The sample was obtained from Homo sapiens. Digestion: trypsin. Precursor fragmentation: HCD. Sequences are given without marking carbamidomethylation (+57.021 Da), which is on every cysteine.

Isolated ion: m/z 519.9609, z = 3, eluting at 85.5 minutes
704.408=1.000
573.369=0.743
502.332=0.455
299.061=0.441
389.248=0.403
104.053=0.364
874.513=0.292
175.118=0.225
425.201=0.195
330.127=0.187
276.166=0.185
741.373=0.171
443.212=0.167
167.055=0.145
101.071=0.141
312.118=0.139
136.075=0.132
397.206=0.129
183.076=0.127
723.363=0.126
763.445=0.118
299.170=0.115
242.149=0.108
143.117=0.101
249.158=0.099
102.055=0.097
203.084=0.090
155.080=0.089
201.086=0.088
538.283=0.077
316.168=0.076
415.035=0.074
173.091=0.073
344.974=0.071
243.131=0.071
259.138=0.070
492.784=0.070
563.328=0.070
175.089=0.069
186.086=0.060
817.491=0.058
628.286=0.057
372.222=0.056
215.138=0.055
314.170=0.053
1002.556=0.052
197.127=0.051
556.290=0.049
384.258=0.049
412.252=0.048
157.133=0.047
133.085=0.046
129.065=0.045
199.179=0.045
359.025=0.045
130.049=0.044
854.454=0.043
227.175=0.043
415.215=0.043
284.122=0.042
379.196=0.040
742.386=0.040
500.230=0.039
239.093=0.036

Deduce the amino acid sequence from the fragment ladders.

Precursor m/z 519.9609, charge 3+, neutral mass 1556.861 Da.

y ladder as read from the C-terminus, with water plus a proton (19.018) as the base:
y1 175.118: +156.100 = R
y2 276.166: +101.048 = T
y3 389.248: +113.082 = L/I
y4 502.332: +113.084 = L/I
y5 573.369: +71.037 = A
y6 704.408: +131.039 = M
y7 817.491: +113.083 = L/I
y8 874.513: +57.022 = G
Gap between the last y ion and the whole peptide (MH+): 683.36 = a gap of unknown composition

Take a proton (1.007) as the start and read the b series from the N-terminus:
b2 201.086: +200.079 = a gap (could be A + E, in either order)
b3 330.127: +129.041 = E
b4 443.212: +113.085 = L/I
b5 556.290: +113.078 = L/I
b7 741.373: +185.083 = a gap (could be A + N, or G + Q, in either order)
b8 854.454: +113.081 = L/I

Given the precursor mass, the b ion at 556.290 and the y ion at 874.513 break bonds that are 128.07 apart: Q

Together the steps give <200.079>ELLQGLMALLTR, with each open stretch written as its mass. L = Leu or Ile.

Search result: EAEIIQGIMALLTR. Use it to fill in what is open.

Gap 200.079 -> EA (200.080)
The whole peptide comes to 1556.860 Da, against 1556.861 measured.

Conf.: almost certain
Assigned peaks: 704.41 = y6 | 573.37 = y5 | 502.33 = y4 | 389.25 = y3 | 104.05 = immonium M | 874.51 = y8 | 175.12 = y1 | 425.20 = b4-H2O | 330.13 = b3 | 276.17 = y2 | 741.37 = b7 | 443.21 = b4 | 101.07 = immonium Q | 312.12 = b3-H2O | 183.08 = b2-H2O | 723.36 = b7-H2O | 299.17 = internal IQG | 242.15 = internal IQ | 102.06 = a1 | 203.08 = internal MA | 201.09 = b2 | 538.28 = b5-H2O | 316.17 = internal IMA | 173.09 = a2 | 243.13 = internal EI | 259.14 = y2-NH3 | 492.78 = y9-H2O²⁺ | 175.09 = internal MA-CO | 186.09 = internal QG | 817.49 = y7 | 372.22 = y3-NH3 | 215.14 = internal LT | 314.17 = internal AEI | 197.13 = internal LT-H2O | 556.29 = b5 | 412.25 = internal IIQG | 199.18 = internal II-CO | 854.45 = b8 | 227.18 = internal II | 415.22 = a4